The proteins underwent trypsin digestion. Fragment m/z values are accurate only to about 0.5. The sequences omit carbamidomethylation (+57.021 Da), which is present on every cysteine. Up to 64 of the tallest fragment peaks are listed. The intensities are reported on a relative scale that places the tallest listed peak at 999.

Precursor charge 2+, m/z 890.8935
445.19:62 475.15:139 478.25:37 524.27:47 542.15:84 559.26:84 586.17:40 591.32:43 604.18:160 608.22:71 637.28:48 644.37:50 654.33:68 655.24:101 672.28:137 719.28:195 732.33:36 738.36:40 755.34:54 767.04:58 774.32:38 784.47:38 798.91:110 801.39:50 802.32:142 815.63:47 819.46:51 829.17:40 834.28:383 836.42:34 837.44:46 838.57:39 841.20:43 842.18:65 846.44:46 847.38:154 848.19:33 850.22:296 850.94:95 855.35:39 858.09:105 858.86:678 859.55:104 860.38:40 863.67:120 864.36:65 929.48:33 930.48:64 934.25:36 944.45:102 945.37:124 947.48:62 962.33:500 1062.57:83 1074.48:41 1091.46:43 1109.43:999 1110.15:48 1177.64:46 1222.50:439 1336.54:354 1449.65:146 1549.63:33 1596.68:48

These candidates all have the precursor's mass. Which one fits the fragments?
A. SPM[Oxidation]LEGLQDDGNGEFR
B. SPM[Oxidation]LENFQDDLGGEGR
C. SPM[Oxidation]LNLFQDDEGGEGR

SPM[Oxidation]LNLFQDDEGGEGR (C). b and y ions matched: 7 for A, 9 for B and 20 for C.

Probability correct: 0.99
Interpreted peaks:
475.15 → y5
604.18 → y6
719.28 → y7
834.28 → y8
962.33 → y9
1109.43 → y10
1222.50 → y11
1336.54 → y12
1449.65 → y13
1596.68 → y14
798.91 → y14++
847.38 → y15++
445.19 → b4
559.26 → b5
672.28 → b6
819.46 → b7
947.48 → b8
1062.57 → b9
1177.64 → b10
1549.63 → b14
586.17 → y6-H2O
945.37 → y9-NH3
1091.46 → y10-H2O
542.15 → b5-NH3
654.33 → b6-H2O
655.24 → b6-NH3
801.39 → b7-H2O
802.32 → b7-NH3
929.48 → b8-H2O
930.48 → b8-NH3
644.37 → a6